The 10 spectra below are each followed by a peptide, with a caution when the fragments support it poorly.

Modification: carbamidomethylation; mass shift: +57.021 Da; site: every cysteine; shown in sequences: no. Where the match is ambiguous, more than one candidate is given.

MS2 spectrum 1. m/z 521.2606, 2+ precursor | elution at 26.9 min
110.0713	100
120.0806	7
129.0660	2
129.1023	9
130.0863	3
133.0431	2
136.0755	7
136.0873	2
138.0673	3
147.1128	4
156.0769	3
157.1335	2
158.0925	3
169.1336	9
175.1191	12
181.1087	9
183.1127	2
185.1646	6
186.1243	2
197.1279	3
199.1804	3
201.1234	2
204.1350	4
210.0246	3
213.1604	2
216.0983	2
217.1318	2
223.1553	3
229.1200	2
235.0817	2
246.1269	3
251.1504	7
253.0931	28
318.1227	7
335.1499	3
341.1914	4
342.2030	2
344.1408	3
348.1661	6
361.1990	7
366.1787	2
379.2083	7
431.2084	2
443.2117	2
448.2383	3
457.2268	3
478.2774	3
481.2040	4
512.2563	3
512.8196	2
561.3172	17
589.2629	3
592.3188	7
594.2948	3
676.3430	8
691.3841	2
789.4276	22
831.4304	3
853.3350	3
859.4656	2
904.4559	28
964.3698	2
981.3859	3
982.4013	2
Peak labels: 175.1191: y1 | 335.1499: y2 | 448.2383: y3 | 561.3172: y4 | 676.3430: y5 | 789.4276: y6 | 904.4559: y7 | 253.0931: b2 | 366.1787: b3 | 481.2040: b4 | 158.0925: y1-NH3 | 318.1227: y2-NH3 | 431.2084: y3-NH3 | 235.0817: b2-H2O | 348.1661: b3-H2O | 512.2563: precursor-H2O 2+ | 201.1234: int. DL-CO | 229.1200: int. DL | 342.2030: int. LDL | 457.2268: int. DLDL | 110.0713: Imm-H | 133.0431: Imm-C(cam)
Sequence: HDLDLICR (0.99)
PTMs: only the fixed ones
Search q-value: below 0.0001

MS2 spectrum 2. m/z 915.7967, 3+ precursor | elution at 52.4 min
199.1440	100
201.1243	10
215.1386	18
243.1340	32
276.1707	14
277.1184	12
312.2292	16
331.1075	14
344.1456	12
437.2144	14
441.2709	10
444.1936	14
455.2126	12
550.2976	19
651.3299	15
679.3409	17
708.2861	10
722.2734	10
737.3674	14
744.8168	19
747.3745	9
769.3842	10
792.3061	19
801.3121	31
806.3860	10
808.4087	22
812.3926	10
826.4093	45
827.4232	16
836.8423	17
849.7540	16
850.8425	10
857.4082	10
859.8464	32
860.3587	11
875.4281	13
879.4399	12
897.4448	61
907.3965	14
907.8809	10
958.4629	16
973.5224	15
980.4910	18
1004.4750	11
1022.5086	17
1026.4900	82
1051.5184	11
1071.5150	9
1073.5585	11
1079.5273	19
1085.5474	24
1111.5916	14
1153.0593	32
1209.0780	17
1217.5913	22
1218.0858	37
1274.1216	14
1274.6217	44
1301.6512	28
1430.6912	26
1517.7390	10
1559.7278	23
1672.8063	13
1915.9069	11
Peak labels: 437.2144: y3 | 550.2976: y4 | 679.3409: y5 | 826.4093: y6 | 897.4448: y7 | 1026.4900: y8 | 1301.6512: y10 | 651.3299: y10 2+ | 1430.6912: y11 | 1559.7278: y12 | 1915.9069: y15 | 958.4629: y15 2+ | 1022.5086: y16 2+ | 1079.5273: y17 2+ | 1153.0593: y18 2+ | 1217.5913: y19 2+ | 1274.1216: y20 2+ | 849.7540: y20 3+ | 199.1440: b2 | 312.2292: b3 | 441.2709: b4 | 1073.5585: b9 | 879.4399: y7-H2O | 1209.0780: y19-NH3 2+ | 215.1386: int. IE-CO | 243.1340: int. IE | 276.1707: int. FK | 277.1184: int. EF | 1218.0858: y19 2+ iso1
Sequence: VVIEFNKDQLEEFKEAFELFDR (0.99)
PTMs: none
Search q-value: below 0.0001

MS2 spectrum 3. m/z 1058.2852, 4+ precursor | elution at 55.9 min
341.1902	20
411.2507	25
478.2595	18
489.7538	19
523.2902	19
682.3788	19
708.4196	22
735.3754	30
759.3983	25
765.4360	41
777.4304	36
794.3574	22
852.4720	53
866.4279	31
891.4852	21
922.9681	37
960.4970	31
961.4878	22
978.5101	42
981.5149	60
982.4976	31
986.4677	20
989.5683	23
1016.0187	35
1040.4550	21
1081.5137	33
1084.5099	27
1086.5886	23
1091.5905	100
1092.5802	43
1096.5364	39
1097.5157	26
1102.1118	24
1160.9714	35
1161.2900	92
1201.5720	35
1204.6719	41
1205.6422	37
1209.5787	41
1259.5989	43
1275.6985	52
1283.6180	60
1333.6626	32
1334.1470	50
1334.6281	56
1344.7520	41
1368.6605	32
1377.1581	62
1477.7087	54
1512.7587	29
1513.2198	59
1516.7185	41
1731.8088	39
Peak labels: 411.2507: y3 | 708.4196: y6 | 765.4360: y7 | 852.4720: y8 | 981.5149: y9 | 1096.5364: y10 | 1259.5989: y11 | 1516.7185: y13 | 1731.8088: y15 | 866.4279: y15 2+ | 922.9681: y16 2+ | 1016.0187: y17 2+ | 1081.5137: y18 2+ | 1209.5787: y20 2+ | 1333.6626: y22 2+ | 1377.1581: y23 2+ | 1512.7587: y26 2+ | 478.2595: b4 | 1368.6605: y23-NH3 2+
Sequence: KYSVW(ox)VGGSILASLSTFQQMWISKQEYDESGPSIVHR (0.70); or KYSVWVGGSILASLSTFQQM(ox)WISKQEYDESGPSIVHR (0.15)
These differ only in where the modification sits.

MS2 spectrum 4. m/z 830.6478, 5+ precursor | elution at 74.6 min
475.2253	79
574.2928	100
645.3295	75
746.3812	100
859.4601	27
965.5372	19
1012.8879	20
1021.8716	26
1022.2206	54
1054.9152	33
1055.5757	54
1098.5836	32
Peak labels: 475.2253: y4 | 574.2928: y5 | 645.3295: y6 | 746.3812: y7 | 859.4601: y8
Sequence: TFTLLGFKEDFQMDVFKILAAILHLGNVQITAVGNER (0.60); or other (0.40)

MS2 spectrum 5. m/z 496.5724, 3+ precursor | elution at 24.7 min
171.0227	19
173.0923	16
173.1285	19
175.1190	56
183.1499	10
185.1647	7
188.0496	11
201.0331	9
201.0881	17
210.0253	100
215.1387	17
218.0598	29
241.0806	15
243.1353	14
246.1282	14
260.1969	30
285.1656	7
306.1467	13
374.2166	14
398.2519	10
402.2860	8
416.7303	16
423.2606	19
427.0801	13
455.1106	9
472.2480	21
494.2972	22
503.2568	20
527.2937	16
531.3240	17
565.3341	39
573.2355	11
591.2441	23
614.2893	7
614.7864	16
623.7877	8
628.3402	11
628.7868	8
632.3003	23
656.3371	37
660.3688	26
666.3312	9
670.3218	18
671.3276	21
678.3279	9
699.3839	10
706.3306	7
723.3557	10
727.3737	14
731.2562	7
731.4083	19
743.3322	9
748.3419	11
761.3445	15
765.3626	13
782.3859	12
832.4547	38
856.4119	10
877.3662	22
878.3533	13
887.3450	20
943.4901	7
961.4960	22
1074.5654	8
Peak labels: 175.1190: y1 | 374.2166: y3 | 503.2568: y4 | 632.3003: y5 | 761.3445: y6 | 285.1656: b2 | 398.2519: b3 | 527.2937: b4 | 656.3371: b5 | 727.3737: b6 | 856.4119: b7 | 614.2893: y5-H2O | 743.3322: y6-H2O | 628.3402: a5 | 699.3839: a6
Sequence: RQLEEAEEEAQR (0.99)
PTMs: none
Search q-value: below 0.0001

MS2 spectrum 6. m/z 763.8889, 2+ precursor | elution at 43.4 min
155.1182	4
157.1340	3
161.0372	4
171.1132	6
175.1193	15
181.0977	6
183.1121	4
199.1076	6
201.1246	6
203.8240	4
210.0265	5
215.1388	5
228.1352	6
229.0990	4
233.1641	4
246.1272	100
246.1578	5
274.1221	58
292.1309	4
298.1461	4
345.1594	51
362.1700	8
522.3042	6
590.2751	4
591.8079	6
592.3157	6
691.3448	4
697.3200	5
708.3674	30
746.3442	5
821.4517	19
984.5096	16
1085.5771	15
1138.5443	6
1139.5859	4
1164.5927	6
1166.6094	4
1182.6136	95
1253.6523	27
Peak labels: 175.1193: y1 | 522.3042: y4 | 708.3674: y6 | 821.4517: y7 | 984.5096: y8 | 1182.6136: y10 | 591.8079: y10 2+ | 1253.6523: y11 | 274.1221: b2 | 345.1594: b3 | 691.3448: y6-NH3 | 246.1272: a2 | 171.1132: int. LG | 181.0977: int. PT-H2O | 183.1121: int. SL-H2O | 199.1076: int. PT | 201.1246: int. SL | 362.1700: int. PTY
Sequence: CLAPTYLGEFSLR (0.99)
PTMs: only the fixed ones
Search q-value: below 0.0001

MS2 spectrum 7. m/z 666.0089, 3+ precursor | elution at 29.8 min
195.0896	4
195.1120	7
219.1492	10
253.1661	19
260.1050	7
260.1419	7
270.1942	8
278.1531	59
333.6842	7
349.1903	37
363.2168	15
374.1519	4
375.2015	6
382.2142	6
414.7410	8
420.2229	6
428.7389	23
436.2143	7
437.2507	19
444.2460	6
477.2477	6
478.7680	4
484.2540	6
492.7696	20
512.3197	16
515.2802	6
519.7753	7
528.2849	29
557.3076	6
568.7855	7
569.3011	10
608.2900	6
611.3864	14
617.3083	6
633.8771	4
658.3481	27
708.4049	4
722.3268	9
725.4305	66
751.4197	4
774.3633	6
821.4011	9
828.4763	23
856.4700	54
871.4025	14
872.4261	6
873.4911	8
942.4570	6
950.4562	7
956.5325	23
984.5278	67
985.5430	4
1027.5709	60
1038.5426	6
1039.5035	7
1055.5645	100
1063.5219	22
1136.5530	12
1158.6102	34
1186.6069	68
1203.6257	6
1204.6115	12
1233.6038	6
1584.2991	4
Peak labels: 444.2460: y4 | 515.2802: y5 | 774.3633: y8 | 871.4025: y9 | 436.2143: y9 2+ | 942.4570: y10 | 1039.5035: y11 | 1136.5530: y12 | 568.7855: y12 2+ | 1233.6038: y13 | 617.3083: y13 2+ | 375.2015: b3 | 569.3011: b5 | 219.1492: a2
Sequence: VFQPPPPPPPAPSGDAPAEK (0.90)
PTMs: none
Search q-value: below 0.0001

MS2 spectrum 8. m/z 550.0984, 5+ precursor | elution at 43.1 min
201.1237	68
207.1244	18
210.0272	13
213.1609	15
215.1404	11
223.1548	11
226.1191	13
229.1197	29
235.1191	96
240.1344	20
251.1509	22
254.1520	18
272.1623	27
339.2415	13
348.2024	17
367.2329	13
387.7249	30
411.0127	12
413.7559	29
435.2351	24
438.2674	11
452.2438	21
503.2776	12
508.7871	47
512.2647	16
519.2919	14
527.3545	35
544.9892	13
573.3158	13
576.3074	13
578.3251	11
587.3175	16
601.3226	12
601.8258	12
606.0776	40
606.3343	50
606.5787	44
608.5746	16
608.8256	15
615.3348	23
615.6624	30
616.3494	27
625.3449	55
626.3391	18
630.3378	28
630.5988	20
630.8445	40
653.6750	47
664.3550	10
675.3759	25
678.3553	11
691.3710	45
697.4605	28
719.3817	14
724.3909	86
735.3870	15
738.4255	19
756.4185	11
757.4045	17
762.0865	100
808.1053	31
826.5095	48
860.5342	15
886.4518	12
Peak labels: 387.7249: y6 2+ | 508.7871: y8 2+ | 653.6750: y16 3+ | 691.3710: y17 3+ | 724.3909: y18 3+ | 762.0865: y19 3+ | 229.1197: b2 | 576.3074: b5 | 675.3759: b6 | 452.2438: b8 2+ | 615.3348: b16 3+ | 587.3175: y4-NH3 | 757.4045: y6-NH3 | 886.4518: y7-NH3 | 578.3251: y10-NH3 2+ | 201.1237: a2 | 348.2024: int. PHL
Sequence: LDPHLVLDQLRCNGVLEGIRICR (0.90)
PTMs: only the fixed ones
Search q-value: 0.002

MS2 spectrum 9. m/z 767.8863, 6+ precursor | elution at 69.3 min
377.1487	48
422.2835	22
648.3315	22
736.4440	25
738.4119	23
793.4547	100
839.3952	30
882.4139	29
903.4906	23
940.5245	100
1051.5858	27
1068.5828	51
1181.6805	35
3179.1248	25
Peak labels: 422.2835: y3 | 736.4440: y6 | 793.4547: y7 | 940.5245: y8 | 1068.5828: y9 | 1181.6805: y10 | 377.1487: b3 | 1051.5858: y9-NH3
Sequence: DNFQETMEAMHIMGFSHEEILSMLKVVSSVLQFGNISFKK (0.60); or other (0.40)

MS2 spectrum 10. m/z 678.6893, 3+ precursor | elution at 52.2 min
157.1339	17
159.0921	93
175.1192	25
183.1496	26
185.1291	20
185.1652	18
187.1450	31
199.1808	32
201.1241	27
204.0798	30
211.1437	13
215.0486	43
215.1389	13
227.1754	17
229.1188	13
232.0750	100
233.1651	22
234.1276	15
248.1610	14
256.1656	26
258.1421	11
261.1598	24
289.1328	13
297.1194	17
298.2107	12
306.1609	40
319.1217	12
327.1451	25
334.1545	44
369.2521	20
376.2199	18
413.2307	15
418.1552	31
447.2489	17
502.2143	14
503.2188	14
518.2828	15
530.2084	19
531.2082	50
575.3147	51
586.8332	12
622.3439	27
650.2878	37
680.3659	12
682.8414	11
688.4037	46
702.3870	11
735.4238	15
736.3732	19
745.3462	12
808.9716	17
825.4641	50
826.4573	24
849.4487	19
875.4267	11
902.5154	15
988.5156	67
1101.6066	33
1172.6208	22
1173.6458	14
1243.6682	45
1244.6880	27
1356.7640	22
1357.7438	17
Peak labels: 248.1610: y2 | 376.2199: y4 | 447.2489: y5 | 575.3147: y7 | 688.4037: y8 | 825.4641: y9 | 413.2307: y9 2+ | 988.5156: y10 | 1101.6066: y11 | 1172.6208: y12 | 586.8332: y12 2+ | 1243.6682: y13 | 622.3439: y13 2+ | 1356.7640: y14 | 735.4238: y15 2+ | 808.9716: y16 2+ | 232.0750: b2 | 418.1552: b3 | 849.4487: b16-H2O 2+ | 204.0798: a2 | 157.1339: int. LA-CO | 185.1291: int. LA | 199.1808: int. IL-CO | 227.1754: int. IL | 233.1651: int. FI-CO | 256.1656: int. LAA | 261.1598: int. FI | 298.2107: int. ILA | 306.1609: int. WF-CO | 334.1545: int. WF | 369.2521: int. ILAA | 159.0921: Imm-W
Sequence: ACWFILAAIYHLGAAGATK (0.99)
PTMs: only the fixed ones
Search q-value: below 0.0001

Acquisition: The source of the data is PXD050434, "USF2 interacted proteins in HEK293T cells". Sample: Homo sapiens. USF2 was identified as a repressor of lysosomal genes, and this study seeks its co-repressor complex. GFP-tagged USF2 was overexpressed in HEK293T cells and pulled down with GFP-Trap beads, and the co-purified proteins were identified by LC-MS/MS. Recorded for this sample: strain: HEK293T; material: cells; genotype: overexpression of GFP-USF2; treatment: GFP-Trap pull-down (bait GFP-USF2); extract: GFP-Trap eluate. The protease here was trypsin. Fragment spectra were generated by HCD and measured on Orbitrap Exploris 240.